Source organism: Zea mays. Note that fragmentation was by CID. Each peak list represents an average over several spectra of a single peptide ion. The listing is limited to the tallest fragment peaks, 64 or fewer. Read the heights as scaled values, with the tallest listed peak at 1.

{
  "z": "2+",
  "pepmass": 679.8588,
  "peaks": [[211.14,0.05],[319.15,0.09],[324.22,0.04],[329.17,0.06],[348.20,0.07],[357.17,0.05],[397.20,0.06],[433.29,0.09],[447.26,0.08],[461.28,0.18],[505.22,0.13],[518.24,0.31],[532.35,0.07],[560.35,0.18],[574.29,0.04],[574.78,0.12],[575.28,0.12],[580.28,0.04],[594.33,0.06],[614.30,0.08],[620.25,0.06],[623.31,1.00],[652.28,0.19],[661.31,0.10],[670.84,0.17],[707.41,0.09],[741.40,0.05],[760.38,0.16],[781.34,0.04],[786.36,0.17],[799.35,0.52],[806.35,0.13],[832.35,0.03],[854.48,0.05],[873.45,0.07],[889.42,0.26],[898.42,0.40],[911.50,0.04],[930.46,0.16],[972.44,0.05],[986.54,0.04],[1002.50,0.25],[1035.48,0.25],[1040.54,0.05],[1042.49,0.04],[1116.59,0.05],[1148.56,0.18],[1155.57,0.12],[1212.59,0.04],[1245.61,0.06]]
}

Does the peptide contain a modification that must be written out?
No, none to report.

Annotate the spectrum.
- y3 +DGK, 319.15
- y5 +GE, 505.22
- y6 +F, 652.28
- y7 +F, 799.35
- y8 +V, 898.42
- y9 +H, 1035.48
- y9 2+, 518.24
- y10 +L, 1148.56
- y10 2+, 574.78
- y11 +P, 1245.61
- y11 2+, 623.31
- b2 +IP, 211.14
- b3 +L, 324.22
- b4 +H, 461.28
- b5 +V, 560.35
- b6 +F, 707.41
- b7 +F, 854.48
- b8 +G, 911.50
- b9 +E, 1040.54
- b10 +D, 1155.57
- b11 +G, 1212.59
- y7-H2O, 781.34
- y11-H2O 2+, 614.30
- a4, 433.29
- a5, 532.35
- precursor-H2O 2+, 670.84
- internal PLH, 348.20
- internal PLHV, 447.26
- internal PLHVF, 594.33
- internal PLHVFF, 741.40
- y10 2+ iso1, 575.28

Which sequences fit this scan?
IPLHVFFGEDGK - confident, 99%

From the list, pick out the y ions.
y3, y5, y6, y7, y8, y9, y10 and y11.

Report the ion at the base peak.
The peak at m/z 623.31 belongs to y11 2+, i.e. the last 11 residues (PLHVFFGEDGK), charge 2+.